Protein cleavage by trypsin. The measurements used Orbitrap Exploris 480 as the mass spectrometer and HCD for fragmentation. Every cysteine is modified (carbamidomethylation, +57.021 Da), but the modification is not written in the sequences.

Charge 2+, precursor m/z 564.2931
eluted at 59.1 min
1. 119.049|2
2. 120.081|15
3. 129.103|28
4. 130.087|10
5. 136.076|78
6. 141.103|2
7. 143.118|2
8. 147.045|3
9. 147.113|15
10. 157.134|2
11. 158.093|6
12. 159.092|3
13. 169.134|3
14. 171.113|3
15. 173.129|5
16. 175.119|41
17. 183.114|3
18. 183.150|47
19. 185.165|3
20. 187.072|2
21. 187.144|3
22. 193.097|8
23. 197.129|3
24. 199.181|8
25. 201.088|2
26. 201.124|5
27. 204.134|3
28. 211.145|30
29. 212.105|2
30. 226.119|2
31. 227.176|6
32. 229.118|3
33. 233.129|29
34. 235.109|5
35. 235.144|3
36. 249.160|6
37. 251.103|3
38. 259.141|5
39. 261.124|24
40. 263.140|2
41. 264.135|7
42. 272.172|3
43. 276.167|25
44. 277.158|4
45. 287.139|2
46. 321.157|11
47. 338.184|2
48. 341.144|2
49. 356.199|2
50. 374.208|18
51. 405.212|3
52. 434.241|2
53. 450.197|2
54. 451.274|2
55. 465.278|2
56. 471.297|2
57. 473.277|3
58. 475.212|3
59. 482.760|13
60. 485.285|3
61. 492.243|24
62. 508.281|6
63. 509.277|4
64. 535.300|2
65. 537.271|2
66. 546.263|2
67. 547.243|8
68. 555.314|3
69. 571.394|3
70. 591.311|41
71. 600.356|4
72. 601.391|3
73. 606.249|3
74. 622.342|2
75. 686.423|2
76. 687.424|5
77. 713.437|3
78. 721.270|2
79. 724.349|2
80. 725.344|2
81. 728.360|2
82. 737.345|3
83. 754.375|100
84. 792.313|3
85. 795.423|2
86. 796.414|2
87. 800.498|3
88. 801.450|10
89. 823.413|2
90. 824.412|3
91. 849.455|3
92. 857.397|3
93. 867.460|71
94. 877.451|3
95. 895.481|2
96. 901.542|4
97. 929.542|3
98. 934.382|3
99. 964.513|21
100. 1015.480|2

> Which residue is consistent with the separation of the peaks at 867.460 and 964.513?
It works out to 97.053, which fits proline (P) (residue mass 97.053).

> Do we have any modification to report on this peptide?
No modifications to list.

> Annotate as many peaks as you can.
y1+ = 175.119 | y2+ = 276.167 | y3+ = 405.212 | y4+ = 492.243 | y5+ = 591.311 | y6+ = 754.375 | y7+ = 867.460 | y8+ = 964.513 | y8++ = 482.760 | b2+ = 261.124 | b3+ = 374.208 | b4+ = 537.271 | y1-NH3+ = 158.093 | y2-NH3+ = 259.141 | y4-NH3+ = 475.212 | y6-NH3+ = 737.345 | y7-H2O+ = 849.455 | b3-H2O+ = 356.199 | a2+ = 233.129 | a4+ = 509.277 | int. PL-CO = 183.150 | int. PL = 211.145 | int. YV-CO = 235.144 | int. LY-CO = 249.160 | int. YV = 263.140 | int. LY = 277.158 | int. PLYV = 473.277 | Y immonium = 136.076

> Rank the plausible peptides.
YPLYVSETR
Match confidence: 99%
Lower-ranked matches: none